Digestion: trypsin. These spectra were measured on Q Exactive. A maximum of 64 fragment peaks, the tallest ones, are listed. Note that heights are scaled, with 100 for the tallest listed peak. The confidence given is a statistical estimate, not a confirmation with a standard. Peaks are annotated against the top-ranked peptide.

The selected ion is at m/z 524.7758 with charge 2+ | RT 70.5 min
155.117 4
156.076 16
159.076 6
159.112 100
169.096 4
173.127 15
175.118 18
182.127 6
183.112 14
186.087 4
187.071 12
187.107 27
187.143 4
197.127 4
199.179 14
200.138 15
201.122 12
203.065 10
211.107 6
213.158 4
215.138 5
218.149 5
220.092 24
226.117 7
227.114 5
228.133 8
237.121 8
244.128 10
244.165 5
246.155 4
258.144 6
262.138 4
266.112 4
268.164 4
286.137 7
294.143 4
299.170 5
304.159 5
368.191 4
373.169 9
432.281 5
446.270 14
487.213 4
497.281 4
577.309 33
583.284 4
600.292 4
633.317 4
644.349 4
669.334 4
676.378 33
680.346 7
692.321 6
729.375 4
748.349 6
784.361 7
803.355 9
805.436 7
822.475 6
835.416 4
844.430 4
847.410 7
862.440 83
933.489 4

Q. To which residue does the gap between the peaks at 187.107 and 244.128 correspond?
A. A residue mass of 57.021, that of glycine (G), matches the observed gap of 57.021.

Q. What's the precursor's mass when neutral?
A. 1047.537 Da; that is (m/z − 1.00728) times 2.

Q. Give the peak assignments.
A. 175.118 [y1] | 246.155 [y2] | 446.270 [y4] | 577.309 [y5] | 676.378 [y6] | 862.440 [y8] | 187.107 [b2] | 244.128 [b3] | 373.169 [b4] | 844.430 [y8-H2O] | 169.096 [b2-H2O] | 226.117 [b3-H2O] | 159.112 [a2] | 159.076 [int. GE-CO] | 173.127 [int. SI-CO] | 183.112 [int. SI-H2O] | 187.071 [int. GE] | 201.122 [int. SI] | 286.137 [int. VGE]

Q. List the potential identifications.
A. SVGEVMSIAR [99%]

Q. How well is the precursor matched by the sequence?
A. Calculated m/z: 524.7764; error: -1.2 ppm.

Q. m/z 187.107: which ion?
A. Ion: b2. m/z: 187.107. Corresponds to the first 2 residues (SV), charge 1+.

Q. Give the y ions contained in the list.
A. y1, y2, y4, y5, y6 and y8.

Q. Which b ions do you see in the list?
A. b2, b3 and b4.